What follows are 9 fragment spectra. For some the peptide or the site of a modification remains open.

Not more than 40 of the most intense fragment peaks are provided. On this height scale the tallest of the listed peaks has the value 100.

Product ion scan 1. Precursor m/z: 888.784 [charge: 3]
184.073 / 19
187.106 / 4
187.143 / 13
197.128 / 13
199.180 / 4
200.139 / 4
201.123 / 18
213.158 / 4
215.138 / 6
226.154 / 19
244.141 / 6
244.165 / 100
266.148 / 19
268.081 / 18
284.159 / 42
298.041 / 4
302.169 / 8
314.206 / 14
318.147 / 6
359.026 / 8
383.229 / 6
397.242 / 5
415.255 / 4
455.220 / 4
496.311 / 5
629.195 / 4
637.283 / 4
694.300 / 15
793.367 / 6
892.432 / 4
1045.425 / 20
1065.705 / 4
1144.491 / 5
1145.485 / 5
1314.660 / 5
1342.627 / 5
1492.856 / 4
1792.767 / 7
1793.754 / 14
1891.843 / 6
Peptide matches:
#1 LTSLLVPDRDGNFQDVVVGYDDPK as its M+2 isotope (prob. 80%)
#2 LTSLLVPDRDGN[Deamidated]FQDVVVGYDDPK as its M+1 isotope (prob. 5%)
Either deamidation, or the instrument picked a heavier isotope.
Observed mass: 2663.330 Da (M+2 peak)
Matched peaks (first sequence):
187.143 a2+
197.128 b2-H2O+
201.123 SL internal
213.158 LV internal
215.138 b2+
226.154 y2-H2O+
244.165 y2+
284.159 b3-H2O+
302.169 b3+
314.206 SLL internal
397.242 b4-H2O+
415.255 b4+
637.283 y5+
694.300 y6+
793.367 y7+
892.432 y8+

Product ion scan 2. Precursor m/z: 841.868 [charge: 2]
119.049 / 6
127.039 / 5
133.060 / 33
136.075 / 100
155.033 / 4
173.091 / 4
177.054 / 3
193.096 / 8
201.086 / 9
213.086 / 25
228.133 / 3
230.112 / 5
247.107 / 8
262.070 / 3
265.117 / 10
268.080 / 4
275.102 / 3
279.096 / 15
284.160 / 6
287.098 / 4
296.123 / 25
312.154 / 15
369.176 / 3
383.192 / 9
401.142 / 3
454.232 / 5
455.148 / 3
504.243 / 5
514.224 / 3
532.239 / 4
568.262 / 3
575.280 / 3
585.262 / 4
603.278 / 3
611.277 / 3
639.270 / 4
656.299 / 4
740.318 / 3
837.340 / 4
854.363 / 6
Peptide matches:
#1 GYPDVAANGDNIAEYN (prob. 85%)
Chemical formula: C72H103N19O28
Matched intensity: 77%
Observed mass: 1681.721 Da
Matched peaks:
133.060 y1+
136.075 Y immonium
173.091 AE-CO internal
193.096 a2+
201.086 AE internal
213.086 PD internal
228.133 NI internal
279.096 y2-NH3+
287.098 NGD internal
296.123 y2+
312.154 PDV internal
383.192 PDVA internal
401.142 NGDN internal
454.232 PDVAA internal
504.243 a5+
514.224 b5-H2O+
532.239 b5+
575.280 a6+
585.262 b6-H2O+
603.278 b6+
656.299 b7-H2O+

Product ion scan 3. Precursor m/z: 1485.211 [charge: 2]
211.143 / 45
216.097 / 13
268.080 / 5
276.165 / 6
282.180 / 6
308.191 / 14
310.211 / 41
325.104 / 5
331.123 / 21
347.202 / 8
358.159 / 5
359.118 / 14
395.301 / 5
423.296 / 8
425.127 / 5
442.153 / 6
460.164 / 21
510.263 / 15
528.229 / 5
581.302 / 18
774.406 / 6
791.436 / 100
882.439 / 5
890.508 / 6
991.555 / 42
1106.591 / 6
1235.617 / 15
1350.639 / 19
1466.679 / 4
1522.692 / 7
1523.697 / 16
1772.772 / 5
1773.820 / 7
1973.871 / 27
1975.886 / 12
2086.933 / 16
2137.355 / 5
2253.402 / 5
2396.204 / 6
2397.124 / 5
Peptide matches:
#1 TNDELPLVISNSYGDDEDTVPIAYATR as its M+1 isotope (prob. 99%)
Chemical formula: C128H198N32O49
Matched intensity: 86%
Observed mass: 2968.407 Da (M+1 peak)
Matched peaks:
211.143 LP internal
216.097 b2+
276.165 y2+
282.180 PIA internal
310.211 PLV internal
331.123 b3+
347.202 y3+
358.159 DEL internal
359.118 NDE internal
423.296 LPLV internal
442.153 b4-H2O+
460.164 b4+
510.263 y4+
581.302 y5+
774.406 y7-NH3+
791.436 y7+
882.439 b8+
890.508 y8+
991.555 y9+
1106.591 y10+
1235.617 y11+
1350.639 y12+
1522.692 y14+
1523.697 y14+ isotope
1772.772 y16+
1973.871 y18+
2086.933 y19+

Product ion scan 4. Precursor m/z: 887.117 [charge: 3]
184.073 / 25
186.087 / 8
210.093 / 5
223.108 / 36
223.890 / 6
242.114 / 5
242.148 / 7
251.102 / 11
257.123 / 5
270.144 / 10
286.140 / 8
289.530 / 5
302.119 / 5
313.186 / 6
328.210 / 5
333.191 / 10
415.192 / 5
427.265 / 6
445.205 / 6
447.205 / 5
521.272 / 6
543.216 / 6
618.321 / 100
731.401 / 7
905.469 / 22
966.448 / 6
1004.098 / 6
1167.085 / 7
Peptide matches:
#1 SYANAALQFTGTQLSSISSIPSTWK as its M+1 isotope (prob. 80%)
Observed mass: 2658.329 Da (M+1 peak)
Matched peaks:
186.087 AN internal
223.108 a2+
242.148 LQ internal
251.102 b2+
257.123 ANA internal
286.140 PST internal
313.186 ALQ internal
333.191 y2+
521.272 y4+
618.321 y5+
731.401 y6+
905.469 y8+

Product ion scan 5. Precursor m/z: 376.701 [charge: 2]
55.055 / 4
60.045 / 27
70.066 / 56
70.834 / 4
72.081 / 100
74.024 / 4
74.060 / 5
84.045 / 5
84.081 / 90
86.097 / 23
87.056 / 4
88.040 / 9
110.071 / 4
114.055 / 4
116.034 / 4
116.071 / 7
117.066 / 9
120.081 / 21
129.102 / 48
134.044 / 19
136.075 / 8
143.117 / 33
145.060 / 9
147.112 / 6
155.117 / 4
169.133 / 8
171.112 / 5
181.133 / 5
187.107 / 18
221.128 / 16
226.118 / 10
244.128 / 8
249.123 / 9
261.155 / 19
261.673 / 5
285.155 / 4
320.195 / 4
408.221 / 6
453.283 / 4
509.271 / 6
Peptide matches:
#1 SGVTFNK (prob. 75%)
Observed mass: 751.387 Da
Matched peaks:
60.045 a1+
72.081 V immonium
74.060 T immonium
84.081 K-NH3 immonium
87.056 N immonium
117.066 a2+
120.081 F immonium
129.102 y1-H2O+
145.060 b2+
147.112 y1+
226.118 b3-H2O+
244.128 b3+
261.155 y2+
408.221 y3+
509.271 y4+

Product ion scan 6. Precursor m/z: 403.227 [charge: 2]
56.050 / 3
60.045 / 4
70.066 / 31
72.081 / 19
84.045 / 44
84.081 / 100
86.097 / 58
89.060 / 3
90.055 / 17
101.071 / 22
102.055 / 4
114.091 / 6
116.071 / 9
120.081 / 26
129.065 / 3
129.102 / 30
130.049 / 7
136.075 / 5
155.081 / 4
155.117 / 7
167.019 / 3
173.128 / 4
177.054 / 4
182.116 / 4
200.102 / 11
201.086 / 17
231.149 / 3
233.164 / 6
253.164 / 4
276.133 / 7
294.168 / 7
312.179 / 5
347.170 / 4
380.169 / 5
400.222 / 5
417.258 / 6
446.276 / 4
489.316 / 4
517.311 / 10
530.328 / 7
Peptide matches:
#1 KLGFAAQA (prob. 65%)
Observed mass: 804.439 Da
Matched peaks:
84.045 Q-NH3 immonium
84.081 K-NH3 immonium
86.097 L/I immonium
90.055 y1+
101.071 Q immonium
120.081 F immonium
200.102 y2-H2O+
201.086 y2-NH3+
276.133 GFA internal
347.170 GFAA internal
446.276 b4+
489.316 a5+
517.311 b5+

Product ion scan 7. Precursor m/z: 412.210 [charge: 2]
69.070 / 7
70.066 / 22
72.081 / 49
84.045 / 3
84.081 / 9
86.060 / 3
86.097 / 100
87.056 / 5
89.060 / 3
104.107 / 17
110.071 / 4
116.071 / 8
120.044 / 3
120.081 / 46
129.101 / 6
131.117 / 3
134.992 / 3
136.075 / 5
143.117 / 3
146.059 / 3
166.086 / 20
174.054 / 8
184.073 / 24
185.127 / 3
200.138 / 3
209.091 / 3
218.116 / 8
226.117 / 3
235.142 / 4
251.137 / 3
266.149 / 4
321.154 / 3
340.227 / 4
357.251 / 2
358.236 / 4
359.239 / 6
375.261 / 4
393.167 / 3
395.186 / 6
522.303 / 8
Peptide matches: none found
Observed mass: 822.405 Da

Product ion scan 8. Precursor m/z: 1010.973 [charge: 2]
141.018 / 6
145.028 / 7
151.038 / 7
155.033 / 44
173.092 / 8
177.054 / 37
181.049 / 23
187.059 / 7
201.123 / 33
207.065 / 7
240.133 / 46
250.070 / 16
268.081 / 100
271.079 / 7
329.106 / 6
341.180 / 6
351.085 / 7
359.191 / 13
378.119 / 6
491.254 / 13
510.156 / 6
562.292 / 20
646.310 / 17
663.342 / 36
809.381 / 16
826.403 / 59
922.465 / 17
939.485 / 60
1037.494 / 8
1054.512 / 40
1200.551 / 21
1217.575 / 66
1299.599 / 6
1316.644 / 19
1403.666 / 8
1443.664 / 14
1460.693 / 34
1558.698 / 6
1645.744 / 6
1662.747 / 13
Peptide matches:
#1 GTVTSDGSVYDIYTATRTN (prob. 99%)
Chemical formula: C85H133N23O34
Matched intensity: 66%
Observed mass: 2019.931 Da
Matched peaks:
173.092 TA internal
201.123 TV internal
240.133 b3-H2O+
341.180 b4-H2O+
359.191 b4+
491.254 y4+
562.292 y5+
646.310 y6-NH3+
663.342 y6+
809.381 y7-NH3+
826.403 y7+
922.465 y8-NH3+
939.485 y8+
1037.494 y9-NH3+
1054.512 y9+
1200.551 y10-NH3+
1217.575 y10+
1316.644 y11+
1403.666 y12+
1443.664 y13-NH3+
1460.693 y13+
1558.698 y14-NH3+
1662.747 y15+

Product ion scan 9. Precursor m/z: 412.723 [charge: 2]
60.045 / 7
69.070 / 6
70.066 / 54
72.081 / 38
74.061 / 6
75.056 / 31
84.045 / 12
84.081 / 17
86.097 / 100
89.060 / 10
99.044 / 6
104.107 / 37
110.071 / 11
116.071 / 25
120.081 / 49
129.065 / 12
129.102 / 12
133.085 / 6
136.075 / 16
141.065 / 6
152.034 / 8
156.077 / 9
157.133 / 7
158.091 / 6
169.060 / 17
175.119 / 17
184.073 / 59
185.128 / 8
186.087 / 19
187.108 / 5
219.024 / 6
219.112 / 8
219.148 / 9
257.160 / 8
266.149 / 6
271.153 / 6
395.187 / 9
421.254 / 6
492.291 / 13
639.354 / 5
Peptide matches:
#1 GQFAFVR (prob. 95%)
Chemical formula: C39H57N11O9
Matched intensity: 28%
Observed mass: 823.431 Da
Matched peaks:
72.081 V immonium
84.045 Q-NH3 immonium
120.081 F immonium
158.091 a2+
169.060 b2-NH3+
175.119 y1+
186.087 b2+
257.160 y2-NH3+
421.254 y3+
492.291 y4+
639.354 y5+

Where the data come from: Origin (species): Aspergillus niger. The sample: extract: tryptic peptides. Peptides were produced with trypsin as the protease. Instrument: Q Exactive.